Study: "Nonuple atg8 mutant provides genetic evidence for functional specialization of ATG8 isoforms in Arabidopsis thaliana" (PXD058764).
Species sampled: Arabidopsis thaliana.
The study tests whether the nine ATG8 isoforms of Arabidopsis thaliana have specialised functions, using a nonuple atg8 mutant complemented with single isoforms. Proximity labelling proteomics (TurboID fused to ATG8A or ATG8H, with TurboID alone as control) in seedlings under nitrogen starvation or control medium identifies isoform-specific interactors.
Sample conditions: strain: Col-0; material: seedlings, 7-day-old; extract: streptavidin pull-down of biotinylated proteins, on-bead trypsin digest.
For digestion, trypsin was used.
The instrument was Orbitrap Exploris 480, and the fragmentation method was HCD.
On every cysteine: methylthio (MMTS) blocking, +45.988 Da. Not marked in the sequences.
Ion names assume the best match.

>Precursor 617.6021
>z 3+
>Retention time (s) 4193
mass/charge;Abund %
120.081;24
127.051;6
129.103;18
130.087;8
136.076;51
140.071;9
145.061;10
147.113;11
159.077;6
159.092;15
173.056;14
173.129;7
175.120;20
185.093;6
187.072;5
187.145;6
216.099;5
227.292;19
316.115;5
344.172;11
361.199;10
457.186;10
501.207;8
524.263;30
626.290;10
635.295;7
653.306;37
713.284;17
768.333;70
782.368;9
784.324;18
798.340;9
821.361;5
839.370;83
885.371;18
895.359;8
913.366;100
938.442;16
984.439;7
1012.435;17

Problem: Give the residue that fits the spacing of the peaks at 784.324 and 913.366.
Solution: The gap comes to 129.042. The residue that fits is glutamate (E), residue mass 129.043.

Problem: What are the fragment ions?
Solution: {"y1 +R": 175.120, "y2 +W": 361.199, "y3 +Y": 524.263, "y4 +E": 653.306, "y5 +D": 768.333, "y6 +A": 839.370, "y7 +V": 938.442, "y13^2": 782.368, "b2 +DG": 173.056, "b5 +DGR": 501.207, "b7 +PD": 713.284, "b8 +A": 784.324, "b9 +E": 913.366, "b9^2": 457.186, "b10 +V": 1012.435, "y2-NH3": 344.172, "y4-H2O": 635.295, "y6-H2O": 821.361, "b9-H2O": 895.359, "a2": 145.061, "a9": 885.371, "a10": 984.439, "int(DA-CO)": 159.077, "int(DA)": 187.072, "int(DAE)": 316.115, "Y immonium": 136.076, "W immonium": 159.092}

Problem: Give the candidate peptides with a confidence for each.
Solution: DGDGRPDAEVADEYWR, probability 99%

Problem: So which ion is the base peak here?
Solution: m/z 913.366 corresponds to b9, i.e. the first 9 residues (DGDGRPDAE), charge 1+.